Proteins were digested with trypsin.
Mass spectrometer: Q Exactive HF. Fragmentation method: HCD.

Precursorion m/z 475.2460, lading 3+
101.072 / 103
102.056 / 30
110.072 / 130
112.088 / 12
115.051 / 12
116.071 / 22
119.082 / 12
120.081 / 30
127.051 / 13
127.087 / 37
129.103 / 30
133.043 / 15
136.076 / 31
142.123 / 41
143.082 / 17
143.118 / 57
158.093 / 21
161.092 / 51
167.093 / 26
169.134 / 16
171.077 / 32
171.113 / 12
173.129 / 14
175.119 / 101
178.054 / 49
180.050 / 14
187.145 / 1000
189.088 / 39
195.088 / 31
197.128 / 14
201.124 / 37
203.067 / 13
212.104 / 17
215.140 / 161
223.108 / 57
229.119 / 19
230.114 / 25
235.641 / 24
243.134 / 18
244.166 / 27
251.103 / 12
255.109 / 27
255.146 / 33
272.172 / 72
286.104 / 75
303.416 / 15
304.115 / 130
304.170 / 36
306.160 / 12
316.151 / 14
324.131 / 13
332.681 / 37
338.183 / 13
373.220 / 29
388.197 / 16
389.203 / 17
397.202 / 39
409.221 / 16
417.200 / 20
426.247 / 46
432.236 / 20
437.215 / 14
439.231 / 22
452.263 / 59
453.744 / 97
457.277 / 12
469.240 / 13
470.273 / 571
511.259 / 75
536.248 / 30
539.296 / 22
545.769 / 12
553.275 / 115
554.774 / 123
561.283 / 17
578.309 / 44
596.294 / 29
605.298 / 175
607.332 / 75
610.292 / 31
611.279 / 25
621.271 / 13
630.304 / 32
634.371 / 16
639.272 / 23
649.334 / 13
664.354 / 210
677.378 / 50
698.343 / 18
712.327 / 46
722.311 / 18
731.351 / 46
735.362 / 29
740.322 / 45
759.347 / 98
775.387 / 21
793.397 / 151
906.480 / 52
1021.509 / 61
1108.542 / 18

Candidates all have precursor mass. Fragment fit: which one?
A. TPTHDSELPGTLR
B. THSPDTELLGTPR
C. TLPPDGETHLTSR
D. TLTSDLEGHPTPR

Option D.

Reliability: high
Assigned peaks: 175.119 -> y1; 272.172 -> y2; 373.220 -> y3; 470.273 -> y4; 235.641 -> y4(2+); 607.332 -> y5; 304.170 -> y5(2+); 664.354 -> y6; 332.681 -> y6(2+); 793.397 -> y7; 397.202 -> y7(2+); 906.480 -> y8; 453.744 -> y8(2+); 1021.509 -> y9; 511.259 -> y9(2+); 1108.542 -> y10; 554.774 -> y10(2+); 605.298 -> y11(2+); 215.140 -> b2; 158.093 -> y1-NH3; 255.146 -> y2-NH3; 452.263 -> y4-H2O; 775.387 -> y7-H2O; 388.197 -> y7-H2O(2+); 545.769 -> y10-H2O(2+); 596.294 -> y11-H2O(2+); 197.128 -> b2-H2O; 187.145 -> a2; 469.240 -> precursor-H2O(3+); 161.092 -> internal TS-CO; 167.093 -> internal GH-CO; 171.077 -> internal TS-H2O; 189.088 -> internal TS; 195.088 -> internal GH; 201.124 -> internal DL-CO; 203.067 -> internal SD; 229.119 -> internal DL; 243.134 -> internal LE; 286.104 -> internal TSD-H2O; 304.115 -> internal TSD; 316.151 -> internal SDL; 324.131 -> internal EGH; 417.200 -> internal LTSD; 437.215 -> internal LEGH; 102.056 -> E immonium; 110.072 -> H immonium; 112.088 -> R-NH3 immonium